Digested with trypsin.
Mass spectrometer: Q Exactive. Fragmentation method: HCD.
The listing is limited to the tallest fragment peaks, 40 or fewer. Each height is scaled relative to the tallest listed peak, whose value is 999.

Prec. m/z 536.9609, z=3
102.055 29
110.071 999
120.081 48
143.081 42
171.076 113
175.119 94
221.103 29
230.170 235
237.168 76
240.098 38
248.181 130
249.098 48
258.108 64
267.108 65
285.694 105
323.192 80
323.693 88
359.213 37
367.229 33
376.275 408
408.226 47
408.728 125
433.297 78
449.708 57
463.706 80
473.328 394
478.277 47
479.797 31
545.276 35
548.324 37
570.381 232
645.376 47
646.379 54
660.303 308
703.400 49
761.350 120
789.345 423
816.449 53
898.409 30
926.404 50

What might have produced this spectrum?
(+229.16)-EGEDEHLPPK(+229.16)
Estimated confidence: 0.99

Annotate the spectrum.
102.055 immonium E, 110.071 immonium H, 230.170 intact tag, 237.168 y(2)^2, 249.098 internal EH-H2O, 267.108 internal EH, 285.694 y(3)^2, 359.213 b(1), 376.275 y(1), 463.706 b(6)^2, 473.328 y(2), 545.276 b(3), 570.381 y(3), 660.303 b(4), 761.350 a(5), 789.345 b(5), 898.409 a(6), 926.404 b(6)

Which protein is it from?
CXADR-like membrane protein (Clmp, Q8R373), residues 172 to 181.

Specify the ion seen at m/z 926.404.
That's b(6) at m/z 926.404, in other words the first 6 residues (EGEDEH), charge 1+.

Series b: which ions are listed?
b1, b3, b4, b5 and b6.

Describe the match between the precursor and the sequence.
With a calculated m/z of 536.9593, the error comes to +3.0 ppm.